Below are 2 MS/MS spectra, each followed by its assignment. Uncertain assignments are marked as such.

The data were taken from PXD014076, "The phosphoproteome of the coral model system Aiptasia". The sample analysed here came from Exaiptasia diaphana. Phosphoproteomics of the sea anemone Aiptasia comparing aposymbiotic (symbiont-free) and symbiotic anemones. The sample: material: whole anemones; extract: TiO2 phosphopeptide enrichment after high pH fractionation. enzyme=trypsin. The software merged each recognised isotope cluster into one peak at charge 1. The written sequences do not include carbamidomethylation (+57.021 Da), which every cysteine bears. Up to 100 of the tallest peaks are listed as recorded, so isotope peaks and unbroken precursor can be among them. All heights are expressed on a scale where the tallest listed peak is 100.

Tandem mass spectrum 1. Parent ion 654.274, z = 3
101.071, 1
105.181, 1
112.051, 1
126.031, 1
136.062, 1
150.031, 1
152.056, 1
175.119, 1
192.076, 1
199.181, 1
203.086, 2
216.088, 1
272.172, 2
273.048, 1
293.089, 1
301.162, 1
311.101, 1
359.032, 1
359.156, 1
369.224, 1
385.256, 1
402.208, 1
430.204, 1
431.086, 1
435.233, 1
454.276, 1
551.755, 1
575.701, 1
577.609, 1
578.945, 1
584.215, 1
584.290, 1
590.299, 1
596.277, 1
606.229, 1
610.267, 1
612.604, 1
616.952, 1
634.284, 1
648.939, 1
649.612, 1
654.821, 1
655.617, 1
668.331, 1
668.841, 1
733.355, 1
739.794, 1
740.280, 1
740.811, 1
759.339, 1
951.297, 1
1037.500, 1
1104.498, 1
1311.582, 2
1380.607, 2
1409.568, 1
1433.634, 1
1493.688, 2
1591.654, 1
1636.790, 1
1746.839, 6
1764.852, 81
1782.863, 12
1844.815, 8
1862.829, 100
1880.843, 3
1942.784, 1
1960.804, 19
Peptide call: GSREPS(+79.97)YHGSRDS(+79.97)LPR, probability 0.20 / GSREPSYHGS(+79.97)RDS(+79.97)LPR, probability 0.15 / GSREPS(+79.97)YHGS(+79.97)RDSLPR, probability 0.10 / something else, probability 0.55
Peaks accounted for for the leading candidate: 175.119 (y1), 272.172 (y2), 301.162 (b3), 385.256 (y3), 402.208 (a4), 430.204 (b4), 435.233 (y8-H3PO4++), 454.276 (y4-H3PO4), 596.277 (b6-H3PO4), 634.284 (y10++), 739.794 (b13-H3PO4++), 759.339 (b7-H3PO4), 1104.498 (y9), 1311.582 (b12-H3PO4), 1409.568 (b12), 1433.634 (y12-H3PO4), 1591.654 (b14-H3PO4), 1960.804 (prec)

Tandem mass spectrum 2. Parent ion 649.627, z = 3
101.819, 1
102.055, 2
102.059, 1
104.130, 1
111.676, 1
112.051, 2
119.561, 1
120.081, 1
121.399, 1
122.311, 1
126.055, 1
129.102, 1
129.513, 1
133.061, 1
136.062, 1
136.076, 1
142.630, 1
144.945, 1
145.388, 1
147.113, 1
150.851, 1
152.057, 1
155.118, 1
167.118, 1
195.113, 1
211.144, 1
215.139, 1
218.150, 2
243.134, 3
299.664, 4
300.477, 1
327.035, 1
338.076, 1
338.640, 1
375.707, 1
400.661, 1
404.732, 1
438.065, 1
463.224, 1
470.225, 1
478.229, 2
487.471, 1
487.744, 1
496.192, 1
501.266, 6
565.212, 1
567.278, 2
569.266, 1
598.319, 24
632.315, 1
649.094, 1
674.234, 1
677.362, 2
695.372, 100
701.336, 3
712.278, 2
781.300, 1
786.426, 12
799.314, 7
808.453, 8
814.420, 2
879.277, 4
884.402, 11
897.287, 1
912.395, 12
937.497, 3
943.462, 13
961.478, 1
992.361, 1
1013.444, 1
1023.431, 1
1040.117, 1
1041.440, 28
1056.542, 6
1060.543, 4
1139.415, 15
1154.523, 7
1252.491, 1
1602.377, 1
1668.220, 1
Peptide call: RT(+79.97)S(+79.97)ASFSIELPPPGEAK, probability 0.55 / RTS(+79.97)AS(+79.97)FSIELPPPGEAK, probability 0.25 / RT(+79.97)SAS(+79.97)FSIELPPPGEAK, probability 0.10 / RTSAS(+79.97)FS(+79.97)IELPPPGEAK, probability 0.05
Taxon: Exaiptasia diaphana
Peaks accounted for for the leading candidate: 102.055 (imm(E)), 120.081 (imm(F)), 129.102 (y1-H2O), 147.113 (y1), 167.118 (internal-PP-CO), 195.113 (internal-PP), 211.144 (internal-LP), 215.139 (internal-IE-CO), 218.150 (y2), 243.134 (internal-IE), 299.664 (y6++), 404.732 (y8++), 478.229 (internal-PPPGE), 501.266 (y5), 565.212 (b5-H3PO4), 598.319 (y6), 677.362 (y7-H2O), 695.372 (y7), 712.278 (b6-H3PO4), 799.314 (b7-H3PO4), 808.453 (y8), 879.277 (b7-H2O), 897.287 (b7), 912.395 (b8-H3PO4), 937.497 (y9), 992.361 (b8-H2O), 1041.440 (b9-H3PO4), 1139.415 (b9), 1154.523 (b10-H3PO4), 1252.491 (b10)